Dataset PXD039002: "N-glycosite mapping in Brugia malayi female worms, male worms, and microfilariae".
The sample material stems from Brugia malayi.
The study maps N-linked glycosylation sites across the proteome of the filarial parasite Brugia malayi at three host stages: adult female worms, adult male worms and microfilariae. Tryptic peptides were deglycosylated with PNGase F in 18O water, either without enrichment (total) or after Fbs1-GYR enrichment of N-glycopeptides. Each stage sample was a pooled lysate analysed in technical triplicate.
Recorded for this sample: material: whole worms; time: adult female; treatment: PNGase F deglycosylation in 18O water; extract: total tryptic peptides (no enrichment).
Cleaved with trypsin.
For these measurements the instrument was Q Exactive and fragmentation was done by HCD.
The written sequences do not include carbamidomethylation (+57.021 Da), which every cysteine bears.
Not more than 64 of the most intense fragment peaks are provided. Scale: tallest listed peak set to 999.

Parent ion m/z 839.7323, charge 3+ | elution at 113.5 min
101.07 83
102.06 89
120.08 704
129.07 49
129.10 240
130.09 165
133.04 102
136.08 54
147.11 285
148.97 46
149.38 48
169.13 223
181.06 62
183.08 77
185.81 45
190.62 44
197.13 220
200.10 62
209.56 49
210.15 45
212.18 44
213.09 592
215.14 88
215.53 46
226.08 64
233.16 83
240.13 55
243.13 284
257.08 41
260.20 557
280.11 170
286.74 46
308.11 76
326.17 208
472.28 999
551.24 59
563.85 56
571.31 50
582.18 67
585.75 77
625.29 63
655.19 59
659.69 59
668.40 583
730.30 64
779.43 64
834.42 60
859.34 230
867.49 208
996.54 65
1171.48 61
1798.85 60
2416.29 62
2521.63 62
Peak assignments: y1 +K = 147.11; y2 +I = 260.20; y4 +PD = 472.28; y6 +PV = 668.40; y8 +AQ = 867.49; y9 +E = 996.54; b7 = 730.30; b8 +E = 859.34; y1-H2O = 129.10; y1-NH3 = 130.09; y7-NH3 = 779.43; b2-NH3 = 226.08; a1 = 101.07; int PV-CO = 169.13; int PV = 197.13; int AQ = 200.10; int PD = 213.09; int LE-CO = 215.14; int LE = 243.13; int CF-CO = 280.11; int CF = 308.11; int PDI = 326.17; Imm-E = 102.06; Imm-F = 120.08; Imm-C(cam) = 133.04
Sequences that fit:
- QNDDGSLELECFLEAQPVPDIK (0.90)
Theoretical neutral mass: 2516.1741 Da
Cleavages seen: 8 of 21
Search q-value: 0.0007
Protein: BMA-DIM-1 (bma-dim-1, A0A0K0J5A2)
Residues: 17-38
Organism: Brugia malayi
Observed mass: 2516.175 Da